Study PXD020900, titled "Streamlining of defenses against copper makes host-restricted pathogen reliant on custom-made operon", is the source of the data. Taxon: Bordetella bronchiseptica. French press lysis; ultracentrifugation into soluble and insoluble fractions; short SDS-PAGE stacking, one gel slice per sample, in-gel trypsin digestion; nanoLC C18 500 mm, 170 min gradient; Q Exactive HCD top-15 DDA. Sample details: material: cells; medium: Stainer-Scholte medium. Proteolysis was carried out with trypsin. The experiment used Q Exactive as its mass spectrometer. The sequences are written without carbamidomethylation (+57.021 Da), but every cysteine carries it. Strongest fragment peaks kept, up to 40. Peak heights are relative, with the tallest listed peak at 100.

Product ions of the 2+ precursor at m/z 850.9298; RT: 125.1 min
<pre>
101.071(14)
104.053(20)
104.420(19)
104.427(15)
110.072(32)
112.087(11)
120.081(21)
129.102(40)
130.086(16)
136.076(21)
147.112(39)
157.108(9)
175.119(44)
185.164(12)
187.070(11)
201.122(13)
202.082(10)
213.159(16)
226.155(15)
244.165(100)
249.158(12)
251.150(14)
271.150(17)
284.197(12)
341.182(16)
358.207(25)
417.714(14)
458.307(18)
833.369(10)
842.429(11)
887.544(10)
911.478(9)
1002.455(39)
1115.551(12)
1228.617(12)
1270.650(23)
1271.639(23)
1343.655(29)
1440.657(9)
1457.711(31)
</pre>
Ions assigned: 147.11: y1 +K; 244.17: y2 +P; 358.21: y3 +N; 271.15: b2 +RN; 1002.46: b8; 1115.55: b9 +L; 1228.62: b10 +L; 1343.66: b11 +D; 1457.71: b12 +N; 129.10: y1-H2O; 130.09: y1-NH3; 226.16: y2-H2O; 341.18: y3-NH3; 1440.66: b12-NH3; 842.43: parent-NH3^2+; 101.07: imm(Q); 112.09: imm(R-NH3); 136.08: imm(Y)
Proposed peptide: RNPYLQDDLLDNPK [near certain]
Modified residues: none; Calculated mass: 1699.8529 Da; Mass error: -4.6 ppm; Bond coverage: 7 of 13; Source protein: PF12447 family protein (L490_4310, A0ABR4RJ94); Protein positions: 57-70; Species: Bordetella bronchiseptica; Neutral mass: 1699.845 Da; Order taken from the database: R1-N2, P3-D8